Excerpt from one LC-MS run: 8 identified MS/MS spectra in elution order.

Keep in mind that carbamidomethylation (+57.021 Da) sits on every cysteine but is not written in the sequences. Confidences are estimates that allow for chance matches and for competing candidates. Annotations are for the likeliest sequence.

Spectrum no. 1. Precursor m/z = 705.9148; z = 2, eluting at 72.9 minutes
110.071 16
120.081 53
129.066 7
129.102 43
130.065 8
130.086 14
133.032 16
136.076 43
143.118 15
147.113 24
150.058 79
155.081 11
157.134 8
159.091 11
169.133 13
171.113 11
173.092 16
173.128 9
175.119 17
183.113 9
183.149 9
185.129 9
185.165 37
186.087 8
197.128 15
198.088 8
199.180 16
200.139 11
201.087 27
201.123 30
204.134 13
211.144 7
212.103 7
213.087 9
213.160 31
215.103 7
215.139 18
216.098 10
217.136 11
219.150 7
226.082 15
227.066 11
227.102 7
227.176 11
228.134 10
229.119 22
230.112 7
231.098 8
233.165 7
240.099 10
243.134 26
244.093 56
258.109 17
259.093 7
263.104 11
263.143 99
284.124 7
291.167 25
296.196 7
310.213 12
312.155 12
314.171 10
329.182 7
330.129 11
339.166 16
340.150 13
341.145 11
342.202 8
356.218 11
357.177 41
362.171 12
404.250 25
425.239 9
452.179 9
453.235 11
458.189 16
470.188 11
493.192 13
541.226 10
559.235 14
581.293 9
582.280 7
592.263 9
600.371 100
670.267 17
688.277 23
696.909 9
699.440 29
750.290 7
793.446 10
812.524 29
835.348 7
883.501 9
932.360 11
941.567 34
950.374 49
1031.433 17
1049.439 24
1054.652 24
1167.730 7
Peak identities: 147.113 [y1 +K], 204.134 [y2 +G], 291.167 [y3 +S], 404.250 [y4 +L], 600.371 [y6 +PV], 699.440 [y7 +V], 812.524 [y8 +I], 941.567 [y9 +E], 1054.652 [y10 +L], 1167.730 [y11 +I], 244.093 [b2 +QD], 357.177 [b3 +I], 129.102 [y1-H2O], 130.086 [y1-NH3], 226.082 [b2-H2O], 227.066 [b2-NH3], 339.166 [b3-H2O], 340.150 [b3-NH3], 453.235 [b4-NH3], 581.293 [b5-H2O], 582.280 [b5-NH3], 793.446 [b7-H2O], 216.098 [a2], 329.182 [a3], 696.909 [precursor-H2O 2+], 296.196 [VPV internal], 310.213 [IVP internal], 342.202 [DIL internal], 356.218 [ILE internal]
Candidate peptides:
  QDILEIVPVLSGK	99%
Error: +1.5 ppm
Bond coverage: 10 of 12
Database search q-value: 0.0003
Order not shown by the fragments: Q1-D2, P8-V9

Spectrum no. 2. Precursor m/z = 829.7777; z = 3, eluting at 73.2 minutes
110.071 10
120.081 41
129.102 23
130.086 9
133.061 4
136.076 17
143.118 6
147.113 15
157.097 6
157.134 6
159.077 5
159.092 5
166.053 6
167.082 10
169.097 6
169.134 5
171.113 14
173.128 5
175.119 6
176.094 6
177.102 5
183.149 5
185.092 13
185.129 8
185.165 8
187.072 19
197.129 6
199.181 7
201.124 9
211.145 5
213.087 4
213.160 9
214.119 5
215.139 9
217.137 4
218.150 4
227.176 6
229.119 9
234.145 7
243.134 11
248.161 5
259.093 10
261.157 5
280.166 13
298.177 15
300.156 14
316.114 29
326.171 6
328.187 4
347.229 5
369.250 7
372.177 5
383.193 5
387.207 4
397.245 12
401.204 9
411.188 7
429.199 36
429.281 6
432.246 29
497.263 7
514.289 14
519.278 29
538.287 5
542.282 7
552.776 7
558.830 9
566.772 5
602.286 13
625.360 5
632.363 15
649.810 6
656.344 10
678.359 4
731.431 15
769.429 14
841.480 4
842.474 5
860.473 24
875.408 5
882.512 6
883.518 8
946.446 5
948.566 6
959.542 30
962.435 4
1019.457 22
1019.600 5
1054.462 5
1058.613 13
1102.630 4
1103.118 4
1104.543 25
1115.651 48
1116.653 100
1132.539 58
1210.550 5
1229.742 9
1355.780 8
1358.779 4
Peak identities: 147.113 [y1 +K], 248.161 [y2 +T], 432.246 [y4 +PS], 519.278 [y5 +S], 632.363 [y6 +L], 731.431 [y7 +V], 860.473 [y8 +E], 959.542 [y9 +V], 1058.613 [y10 +V], 1355.780 [y13 +PSL], 214.119 [b2 +VN], 962.435 [b8], 1019.457 [b9 +G], 1132.539 [b10 +I], 566.772 [b10 2+], 129.102 [y1-H2O], 130.086 [y1-NH3], 649.810 [b12-H2O 2+], 1104.543 [a10], 280.166 [IPS-H2O internal], 298.177 [IPS internal], 328.187 [VVE internal], 397.245 [PSLV internal], 625.360 [PSLVVE internal], 136.076 [immonium Y]
Candidate peptides:
  VNADNRYEGIPSLVVEVLSPSTK	99%
Error: +3.9 ppm
Bond coverage: 13 of 22
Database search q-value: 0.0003
Order not shown by the fragments: V1-N2, A3-E8, P11-L13, P20-S21
Apparently also in the isolation window: IGEELPATLCLIISK, 2+, precursor 828.97. Ions: 171.113 [b2], 234.145 [y2], 300.156 [b3], 347.229 [y3], 429.199 [b4], 542.282 [b5], 1115.651 [y10]

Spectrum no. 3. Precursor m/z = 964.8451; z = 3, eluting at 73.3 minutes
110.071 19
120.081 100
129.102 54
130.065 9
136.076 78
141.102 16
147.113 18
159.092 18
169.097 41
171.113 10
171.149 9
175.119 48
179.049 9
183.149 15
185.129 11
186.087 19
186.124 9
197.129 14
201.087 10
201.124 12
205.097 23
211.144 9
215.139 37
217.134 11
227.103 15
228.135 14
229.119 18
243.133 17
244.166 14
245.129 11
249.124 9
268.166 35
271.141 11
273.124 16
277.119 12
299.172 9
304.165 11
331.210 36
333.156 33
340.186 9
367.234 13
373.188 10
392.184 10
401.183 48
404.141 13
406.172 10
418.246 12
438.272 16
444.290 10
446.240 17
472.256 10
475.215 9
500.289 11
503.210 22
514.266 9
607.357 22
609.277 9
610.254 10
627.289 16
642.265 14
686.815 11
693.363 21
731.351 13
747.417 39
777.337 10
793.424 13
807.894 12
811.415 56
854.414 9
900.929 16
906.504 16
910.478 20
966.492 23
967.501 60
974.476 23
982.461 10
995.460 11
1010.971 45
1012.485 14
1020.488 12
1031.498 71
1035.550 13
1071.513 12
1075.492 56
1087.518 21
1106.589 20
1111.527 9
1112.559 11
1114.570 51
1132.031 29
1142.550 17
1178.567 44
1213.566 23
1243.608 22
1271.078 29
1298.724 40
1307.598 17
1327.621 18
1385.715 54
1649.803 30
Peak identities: 175.119 [y1 +R], 793.424 [y6], 906.504 [y7 +L], 1035.550 [y8 +E], 1106.589 [y9 +A], 1649.803 [y14], 205.097 [b2 +FG], 304.165 [b3 +V], 472.256 [b5 +PA], 120.081 [immonium F], 136.076 [immonium Y]
Candidate peptides:
  FGVPAVVAINKFPTDTEAELNYVLER	90%
Error: +2.3 ppm
Bond coverage: 9 of 25
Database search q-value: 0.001
Order not shown by the fragments: F1-G2, P4-A5, V6-F12, P13-E17, N21-E25

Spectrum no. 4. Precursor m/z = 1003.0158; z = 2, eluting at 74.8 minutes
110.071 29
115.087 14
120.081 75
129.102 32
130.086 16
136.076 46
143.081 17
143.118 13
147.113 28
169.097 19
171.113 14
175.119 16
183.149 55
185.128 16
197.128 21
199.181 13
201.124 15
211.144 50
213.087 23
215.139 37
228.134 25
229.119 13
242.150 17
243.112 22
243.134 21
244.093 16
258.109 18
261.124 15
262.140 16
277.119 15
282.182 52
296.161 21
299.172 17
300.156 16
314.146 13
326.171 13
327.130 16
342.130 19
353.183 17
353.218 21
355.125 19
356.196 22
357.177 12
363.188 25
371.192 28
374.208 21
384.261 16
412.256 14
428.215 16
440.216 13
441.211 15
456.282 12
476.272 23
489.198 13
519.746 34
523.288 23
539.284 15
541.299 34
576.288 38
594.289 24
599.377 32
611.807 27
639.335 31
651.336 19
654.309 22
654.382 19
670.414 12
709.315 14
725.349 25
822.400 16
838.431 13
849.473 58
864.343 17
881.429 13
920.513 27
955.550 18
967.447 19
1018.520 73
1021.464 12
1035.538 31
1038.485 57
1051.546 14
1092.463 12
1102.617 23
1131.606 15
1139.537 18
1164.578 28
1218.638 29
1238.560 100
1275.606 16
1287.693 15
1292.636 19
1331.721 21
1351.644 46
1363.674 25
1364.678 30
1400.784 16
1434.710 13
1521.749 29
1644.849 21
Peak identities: 147.113 [y1 +K], 262.140 [y2 +D], 651.336 [y5 +FEL], 881.429 [y7 +TE], 1238.560 [y10 +PME], 1351.644 [y11 +L], 1521.749 [y13 +GI], 243.134 [b2 +EI], 371.192 [b4 +AG], 541.299 [b6 +LG], 654.382 [b7 +I], 129.102 [y1-H2O], 130.086 [y1-NH3], 296.161 [b3-H2O], 353.183 [b4-H2O], 523.288 [b6-H2O], 215.139 [a2], 228.134 [GLG internal], 242.150 [IAG internal], 299.172 [AGLG internal], 120.081 [immonium F]
Candidate peptides:
  EIAGLGILPMETEFELDK	99%
Error: +2.2 ppm
Bond coverage: 10 of 17
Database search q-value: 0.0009
Order not shown by the fragments: E1-I2, A3-G4, P9-E11, T12-E13, F14-L16

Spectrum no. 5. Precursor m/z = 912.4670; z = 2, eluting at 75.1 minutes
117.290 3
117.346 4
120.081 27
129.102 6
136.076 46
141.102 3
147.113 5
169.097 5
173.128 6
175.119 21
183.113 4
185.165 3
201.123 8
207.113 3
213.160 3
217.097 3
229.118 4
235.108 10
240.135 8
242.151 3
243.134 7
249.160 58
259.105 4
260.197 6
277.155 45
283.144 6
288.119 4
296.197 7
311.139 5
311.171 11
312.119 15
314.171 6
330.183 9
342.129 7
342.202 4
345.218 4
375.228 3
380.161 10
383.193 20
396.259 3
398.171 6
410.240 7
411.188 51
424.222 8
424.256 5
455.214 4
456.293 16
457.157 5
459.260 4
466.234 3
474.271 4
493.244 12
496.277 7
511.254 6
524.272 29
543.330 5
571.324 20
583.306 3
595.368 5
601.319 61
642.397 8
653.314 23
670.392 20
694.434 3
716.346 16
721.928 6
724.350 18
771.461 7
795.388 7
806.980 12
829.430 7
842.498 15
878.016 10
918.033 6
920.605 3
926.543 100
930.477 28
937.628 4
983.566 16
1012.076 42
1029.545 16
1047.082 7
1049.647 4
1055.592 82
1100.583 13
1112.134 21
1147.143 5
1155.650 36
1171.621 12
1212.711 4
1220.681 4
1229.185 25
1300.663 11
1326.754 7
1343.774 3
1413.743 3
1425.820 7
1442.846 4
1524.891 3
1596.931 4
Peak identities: 147.113 [y1 +K], 260.197 [y2 +L], 375.228 [y3 +D], 601.319 [y5 +PE], 716.346 [y6 +D], 829.430 [y7 +I], 930.477 [y8 +T], 1029.545 [y9 +V], 1100.583 [y10 +A], 1171.621 [y11 +A], 1300.663 [y12 +E], 1413.743 [y13 +I], 312.119 [b3 +(-17.03)-QAE], 411.188 [b4 +V], 524.272 [b5 +I], 653.314 [b6 +E], 724.350 [b7 +A], 795.388 [b8 +A], 129.102 [y1-H2O], 583.306 [y5-H2O], 383.193 [a4], 496.277 [a5], 242.151 [AAV internal], 314.171 [IEA internal], 342.129 [DPE internal], 342.202 [EVI internal], 455.214 [IDPE internal], 457.157 [DPED internal]
Candidate peptides:
  (-17.03)-QAEVIEAAVTIDPEDLK	99%
Error: -0.3 ppm
Bond coverage: 13 of 16
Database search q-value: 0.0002
Order not shown by the fragments: Q1-E3, P13-E14

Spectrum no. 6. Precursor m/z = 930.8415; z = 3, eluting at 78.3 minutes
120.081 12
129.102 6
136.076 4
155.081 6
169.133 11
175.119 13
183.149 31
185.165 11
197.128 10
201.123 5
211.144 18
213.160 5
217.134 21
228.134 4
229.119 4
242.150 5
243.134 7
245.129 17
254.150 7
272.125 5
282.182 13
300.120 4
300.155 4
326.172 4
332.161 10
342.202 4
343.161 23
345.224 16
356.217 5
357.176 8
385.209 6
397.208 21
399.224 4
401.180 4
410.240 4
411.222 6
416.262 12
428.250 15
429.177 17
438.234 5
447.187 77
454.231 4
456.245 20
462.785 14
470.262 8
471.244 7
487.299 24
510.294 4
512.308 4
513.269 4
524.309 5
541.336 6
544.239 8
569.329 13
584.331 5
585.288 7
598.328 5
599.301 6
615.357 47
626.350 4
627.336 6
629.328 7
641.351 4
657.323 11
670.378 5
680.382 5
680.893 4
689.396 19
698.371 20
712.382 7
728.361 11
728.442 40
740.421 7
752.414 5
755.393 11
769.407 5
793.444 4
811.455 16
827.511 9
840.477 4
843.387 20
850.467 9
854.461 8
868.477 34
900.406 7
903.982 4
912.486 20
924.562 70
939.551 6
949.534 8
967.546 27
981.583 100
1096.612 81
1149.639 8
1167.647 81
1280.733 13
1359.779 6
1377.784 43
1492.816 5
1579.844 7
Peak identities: 175.119 [y1 +R], 345.224 [y3 +GL], 416.262 [y4 +A], 487.299 [y5 +A], 615.357 [y6 +Q], 728.442 [y7 +I], 827.511 [y8 +V], 924.562 [y9 +P], 462.785 [y9 2+], 981.583 [y10 +G], 1096.612 [y11 +D], 1167.647 [y12 +A], 584.331 [y12 2+], 1280.733 [y13 +I], 1377.784 [y14 +P], 689.396 [y14 2+], 1492.816 [y15 +D], 1579.844 [y16 +S], 912.486 [y18 2+ +PF], 228.134 [b3 +AGV], 343.161 [b4 +D], 456.245 [b5 +I], 569.329 [b6 +L], 698.371 [b7 +E], 811.455 [b8 +L], 868.477 [b9 +G], 967.546 [b10 +V], 598.328 [y6-NH3], 1149.639 [y12-H2O], 1359.779 [y14-H2O], 438.234 [b5-H2O], 793.444 [b8-H2O], 850.467 [b9-H2O], 949.534 [b10-H2O], 428.250 [a5], 541.336 [a6], 670.378 [a7], 840.477 [a9], 939.551 [a10], 155.081 [GP internal], 169.133 [VP-CO internal], 183.149 [PI-CO internal], 185.165 [VI-CO internal], 197.128 [VP internal], 201.123 [DI-CO internal], 211.144 [PI internal], 213.160 [VI internal], 217.134 [PF-CO internal], 229.119 [DI internal], 242.150 [IQ internal], 243.134 [LE internal], 245.129 [PF internal], 254.150 [GVP internal], 272.125 [GVD internal], 282.182 [PIA internal], 300.120 [SDP internal], 300.155 [ELG internal], 326.172 [DPI internal], 332.161 [PFS internal], 342.202 [DIL internal], 356.217 [ILE internal], 357.176 [IADG internal], 385.209 [GVDI internal], 397.208 [DPIA internal], 399.224 [ELGV internal], 447.187 [PFSD internal], 454.231 [PIADG internal], 471.244 [DILE internal], 544.239 [PFSDP internal], 657.323 [PFSDPI internal], 120.081 [immonium F]
Candidate peptides:
  AGVDILELGVPFSDPIADGPVIQAAGLR	99%
Error: +2.3 ppm
Bond coverage: 23 of 27
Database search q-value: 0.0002
Order not shown by the fragments: A1-V3, P11-F12, G26-L27

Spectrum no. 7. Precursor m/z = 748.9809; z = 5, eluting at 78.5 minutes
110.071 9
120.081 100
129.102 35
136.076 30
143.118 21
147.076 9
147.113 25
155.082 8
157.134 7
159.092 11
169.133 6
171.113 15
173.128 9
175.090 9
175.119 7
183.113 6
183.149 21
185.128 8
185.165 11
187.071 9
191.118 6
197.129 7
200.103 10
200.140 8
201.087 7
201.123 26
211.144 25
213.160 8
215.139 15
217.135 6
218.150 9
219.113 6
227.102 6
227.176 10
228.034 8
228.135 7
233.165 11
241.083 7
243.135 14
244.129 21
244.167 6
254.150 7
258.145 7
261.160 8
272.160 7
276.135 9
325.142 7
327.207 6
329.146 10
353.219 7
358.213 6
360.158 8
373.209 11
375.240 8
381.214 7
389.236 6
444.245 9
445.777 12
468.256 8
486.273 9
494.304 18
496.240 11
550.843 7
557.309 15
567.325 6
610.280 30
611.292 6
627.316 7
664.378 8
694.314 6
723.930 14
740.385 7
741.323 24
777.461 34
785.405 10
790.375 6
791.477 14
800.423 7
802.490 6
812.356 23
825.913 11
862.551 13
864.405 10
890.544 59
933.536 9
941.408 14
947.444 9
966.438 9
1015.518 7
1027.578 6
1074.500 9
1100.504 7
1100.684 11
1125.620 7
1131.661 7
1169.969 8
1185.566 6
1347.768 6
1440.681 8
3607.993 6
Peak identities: 147.113 [y1 +K], 218.150 [y2 +A], 381.214 [y3 +Y], 496.240 [y4 +D], 610.280 [y5 +N], 741.323 [y6 +M], 812.356 [y7 +A], 941.408 [y8 +E], 1440.681 [y13], 1074.500 [y18 2+], 197.129 [b2 +VP], 468.256 [b4 +DR], 567.325 [b5 +V], 664.378 [b6 +P], 777.461 [b7 +L], 389.236 [b7 2+], 890.544 [b8 +I], 445.777 [b8 2+], 494.304 [b9 2+ +P], 1100.684 [b10 +I], 550.843 [b10 2+], 723.930 [b13 2+ +FQA], 129.102 [y1-H2O], 200.140 [y2-H2O], 201.123 [y2-NH3], 169.133 [a2], 862.551 [a8], 183.149 [PL-CO internal], 191.118 [AF-CO internal], 200.103 [QA internal], 201.087 [EA internal], 211.144 [PL internal], 215.139 [TL internal], 219.113 [AF internal], 227.176 [LI internal], 233.165 [IF-CO internal], 243.135 [LE internal], 258.145 [GVT internal], 261.160 [IF internal], 276.135 [FQ internal], 358.213 [PIF internal], 486.273 [PIFQ internal], 557.309 [PIFQA internal], 110.071 [immonium H], 120.081 [immonium F], 136.076 [immonium Y]
Candidate peptides:
  VPDRVPLIPIFQAFPFYHYGVTLEEAMNDYAK	99%
Error: -1.8 ppm
Bond coverage: 19 of 31
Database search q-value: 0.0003
Order not shown by the fragments: V1-P2, D3-R4, F11-A13, P15-Y19, G20-E24

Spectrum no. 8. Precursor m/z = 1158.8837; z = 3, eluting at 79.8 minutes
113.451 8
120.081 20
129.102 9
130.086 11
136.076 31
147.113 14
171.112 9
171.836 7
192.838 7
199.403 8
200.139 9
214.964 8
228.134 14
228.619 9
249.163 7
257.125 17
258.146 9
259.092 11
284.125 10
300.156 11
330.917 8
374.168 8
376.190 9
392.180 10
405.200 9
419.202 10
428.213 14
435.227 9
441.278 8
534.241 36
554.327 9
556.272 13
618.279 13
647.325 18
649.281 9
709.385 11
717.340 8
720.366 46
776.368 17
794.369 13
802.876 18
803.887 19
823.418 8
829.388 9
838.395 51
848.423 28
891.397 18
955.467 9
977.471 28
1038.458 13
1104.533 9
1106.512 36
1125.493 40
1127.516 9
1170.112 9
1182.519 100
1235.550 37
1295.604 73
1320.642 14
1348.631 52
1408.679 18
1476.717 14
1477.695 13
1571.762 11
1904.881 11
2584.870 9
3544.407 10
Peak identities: 147.113 [y1 +K], 405.200 [y3 +EE], 534.241 [y4 +E], 647.325 [y5 +I], 776.368 [y6 +E], 891.397 [y7 +D], 1038.458 [y8 +F], 1125.493 [y9 +S], 1182.519 [y10 +G], 1295.604 [y11 +I], 1408.679 [y12 +I], 1571.762 [y13 +Y], 419.202 [b3 +RFD], 720.366 [b6 +TTV], 848.423 [b7 +Q], 977.471 [b8 +E], 1106.512 [b9 +E], 1235.550 [b10 +E], 618.279 [b10 2+], 1348.631 [b11 +I], 1476.717 [b12 +Q], 802.876 [b13 2+ +Q], 838.395 [b14 2+ +A], 129.102 [y1-H2O], 130.086 [y1-NH3], 258.146 [y2-H2O], 794.369 [b13-NH3 2+], 829.388 [b14-H2O 2+], 1320.642 [a11], 171.112 [IG internal], 200.139 [VQ-CO internal], 228.134 [VQ internal], 257.125 [QQ internal], 259.092 [EE internal], 300.156 [ALD internal], 392.180 [LDY internal], 428.213 [QALD internal], 120.081 [immonium F], 136.076 [immonium Y]
Candidate peptides:
  RFDTTVQEEEIQQALDYIIGSFDEIEEEK	99%
Error: -2.0 ppm
Bond coverage: 22 of 28
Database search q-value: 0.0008
Order not shown by the fragments: R1-D3, T4-V6, L15-D16

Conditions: Cleaved with trypsin. Instrument: Orbitrap Exploris 480, HCD.